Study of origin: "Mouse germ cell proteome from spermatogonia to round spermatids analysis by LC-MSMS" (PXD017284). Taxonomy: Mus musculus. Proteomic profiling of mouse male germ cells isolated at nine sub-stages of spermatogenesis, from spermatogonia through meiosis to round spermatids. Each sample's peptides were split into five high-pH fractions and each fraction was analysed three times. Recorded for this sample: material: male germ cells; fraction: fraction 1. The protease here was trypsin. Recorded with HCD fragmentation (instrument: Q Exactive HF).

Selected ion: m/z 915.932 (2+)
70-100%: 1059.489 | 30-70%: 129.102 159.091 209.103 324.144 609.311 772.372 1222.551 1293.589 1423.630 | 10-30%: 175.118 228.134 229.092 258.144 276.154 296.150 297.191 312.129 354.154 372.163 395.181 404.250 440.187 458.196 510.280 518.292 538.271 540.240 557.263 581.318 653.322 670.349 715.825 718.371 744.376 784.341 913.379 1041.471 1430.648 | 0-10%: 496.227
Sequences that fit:
* LTWHAYPEDAENKEK (confidence 99%)
Formula: C82H119N21O27
Monoisotopic mass: 1829.8584 Da
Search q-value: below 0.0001
Taxon: Mus musculus
Precursor neutral mass: 1829.849 Da
Annotated peaks: y2 = 276.154 | y3 = 404.250 | y4 = 518.292 | y6 = 718.371 | y9 = 1059.489 | y10 = 1222.551 | y11 = 1293.589 | y12 = 1430.648 | y12++ = 715.825 | b4 = 538.271 | b5 = 609.311 | b6 = 772.372 | y1-H2O = 129.102 | y2-H2O = 258.144 | y9-H2O = 1041.471 | a4 = 510.280 | a5 = 581.318 | a6 = 744.376 | int. HA = 209.103 | int. WH-CO = 296.150 | int. WH = 324.144 | int. HAY = 372.163 | int. WHA = 395.181 | int. TWHA = 496.227 | imm W = 159.091